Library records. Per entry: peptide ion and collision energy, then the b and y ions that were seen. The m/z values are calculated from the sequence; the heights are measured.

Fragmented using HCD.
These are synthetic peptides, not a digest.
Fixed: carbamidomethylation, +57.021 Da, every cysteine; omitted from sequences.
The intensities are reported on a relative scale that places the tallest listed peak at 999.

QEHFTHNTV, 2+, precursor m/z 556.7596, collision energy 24
- 219.134,"177" (y2)
- 258.108,"114" (b2)
- 333.177,"89" (y3)
- 395.167,"139" (b3)
- 428.209,"379" (y7^2)
- 447.696,"228" (b7^2)
- 470.236,"114" (y4)
- 492.730,"101" (y8^2)
- 498.220,"999" (b8^2)
- 571.283,"101" (y5)
- 718.352,"164" (y6)
- 780.342,"177" (b6)
- 855.411,"202" (y7)
- 894.385,"139" (b7)

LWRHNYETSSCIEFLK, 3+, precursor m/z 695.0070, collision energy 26
- 147.113,"210" (y1)
- 260.197,"130" (y2)
- 354.190,"270" (b5^2)
- 407.265,"100" (y3)
- 435.722,"420" (b6^2)
- 456.272,"30" (b3)
- 500.243,"999" (b7^2)
- 536.308,"160" (y4)
- 550.767,"340" (b8^2)
- 593.331,"200" (b4)
- 594.283,"210" (b9^2)
- 649.392,"100" (y5)
- 707.374,"110" (b5)
- 717.815,"120" (b11^2)
- 774.357,"50" (b12^2)
- 809.423,"190" (y6)
- 838.878,"340" (b13^2)
- 892.425,"160" (y14^2)
- 896.455,"360" (y7)
- 912.412,"180" (b14^2)
- 983.487,"440" (y8)
- 985.465,"150" (y15^2)
- 999.480,"150" (b7)
- 1084.534,"589" (y9)
- 1213.577,"230" (y10)

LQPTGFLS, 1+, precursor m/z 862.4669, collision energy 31
- 219.134,"80" (y2)
- 242.150,"260" (b2)
- 423.224,"30" (y4)
- 497.272,"30" (b5)
- 524.271,"50" (y5)
- 621.324,"999" (y6)
- 644.340,"130" (b6)
- 757.424,"50" (b7)

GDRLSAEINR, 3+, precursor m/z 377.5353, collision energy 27
- 165.082,"20" (b3^2)
- 173.056,"20" (b2)
- 175.119,"210" (y1)
- 201.627,"60" (y3^2)
- 265.140,"30" (b5^2)
- 289.162,"539" (y2)
- 300.659,"40" (b6^2)
- 329.157,"230" (b3)
- 402.246,"999" (y3)
- 442.241,"90" (b4)
- 479.775,"60" (y8^2)
- 529.273,"310" (b5)
- 531.289,"599" (y4)
- 537.289,"40" (y9^2)
- 600.310,"430" (b6)
- 602.326,"230" (y5)
- 689.358,"50" (y6)
- 729.353,"310" (b7)

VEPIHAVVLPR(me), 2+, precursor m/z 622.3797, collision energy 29
- 189.135,"40" (y1)
- 229.118,"80" (b2)
- 286.187,"20" (y2)
- 326.171,"80" (b3)
- 399.271,"30" (y3)
- 403.256,"460" (y7^2)
- 498.340,"90" (y4)
- 508.324,"999" (y9^2)
- 572.846,"40" (y10^2)
- 576.314,"80" (b5)
- 597.408,"140" (y5)
- 668.445,"250" (y6)
- 805.504,"240" (y7)
- 918.588,"40" (y8)
- 1015.641,"170" (y9)

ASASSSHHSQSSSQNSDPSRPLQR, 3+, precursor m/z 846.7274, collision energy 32
- 159.076,"40" (b2)
- 175.119,"70" (y1)
- 427.254,"999" (y7^2)
- 513.314,"80" (y4)
- 528.283,"20" (y9^2)
- 628.269,"90" (b7)
- 692.850,"20" (y12^2)
- 742.311,"20" (b15^2)
- 765.327,"80" (b8)
- 779.882,"70" (y14^2)
- 843.911,"70" (y15^2)
- 852.359,"20" (b9)
- 853.500,"150" (y7)
- 887.427,"330" (y16^2)
- 955.957,"350" (y17^2)
- 1024.486,"100" (y18^2)
- 1068.002,"50" (y19^2)
- 1111.518,"30" (y20^2)
- 1155.034,"40" (y21^2)
- 1182.532,"40" (b23^2)
- 1685.675,"110" (b17)

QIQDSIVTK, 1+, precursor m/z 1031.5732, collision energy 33
- 147.113,"179" (y1)
- 242.150,"537" (b2)
- 248.160,"641" (y2)
- 347.229,"835" (y3)
- 370.208,"537" (b3)
- 460.313,"477" (y4)
- 485.235,"358" (b4)
- 547.345,"999" (y5)
- 572.267,"924" (b5)
- 662.372,"701" (y6)
- 685.352,"432" (b6)
- 784.420,"298" (b7)
- 790.430,"581" (y7)

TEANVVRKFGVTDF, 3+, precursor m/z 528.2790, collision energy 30
- 166.086,"170" (y1)
- 231.098,"270" (b2)
- 281.113,"80" (y2)
- 302.135,"30" (b3)
- 382.161,"40" (y3)
- 416.178,"10" (b4)
- 523.293,"20" (b9^2)
- 534.795,"20" (y9^2)
- 584.330,"30" (y10^2)
- 601.338,"20" (b11^2)
- 641.351,"100" (y11^2)
- 676.870,"999" (y12^2)
- 709.375,"100" (b13^2)
- 741.391,"320" (y13^2)
- 813.414,"10" (y7)
- 1068.584,"20" (y9)

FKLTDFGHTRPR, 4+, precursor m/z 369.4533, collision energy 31
- 175.119,"170" (y1)
- 222.798,"60" (y5^3)
- 241.805,"30" (y6^3)
- 265.164,"80" (y4^2)
- 272.172,"220" (y2)
- 276.171,"110" (b2)
- 290.828,"70" (y7^3)
- 303.168,"20" (b5^2)
- 333.693,"190" (y5^2)
- 362.204,"949" (y6^2)
- 389.255,"60" (b3)
- 428.273,"20" (y3)
- 435.738,"999" (y7^2)
- 443.246,"30" (y11^3)
- 490.302,"20" (b4)
- 493.252,"370" (y8^2)
- 529.320,"70" (y4)
- 543.776,"519" (y9^2)
- 600.318,"190" (y10^2)
- 605.329,"70" (b5)
- 723.401,"10" (y6)

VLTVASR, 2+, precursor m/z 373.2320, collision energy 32
- 175.119,"130" (y1)
- 213.160,"140" (b2)
- 262.151,"30" (y2)
- 314.207,"20" (b3)
- 333.188,"230" (y3)
- 432.257,"220" (y4)
- 533.304,"999" (y5)
- 646.388,"180" (y6)